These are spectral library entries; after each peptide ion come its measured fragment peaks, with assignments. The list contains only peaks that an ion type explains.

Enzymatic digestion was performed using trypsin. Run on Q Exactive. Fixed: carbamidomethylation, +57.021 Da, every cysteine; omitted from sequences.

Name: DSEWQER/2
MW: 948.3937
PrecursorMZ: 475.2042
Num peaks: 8
159.092 192 imm W
175.071 236 a2
175.119 184 y1
185.055 124 b2-H2O
304.161 217 y2
432.220 396 y3
618.296 999 y4
747.347 388 y5
P(correct): 99%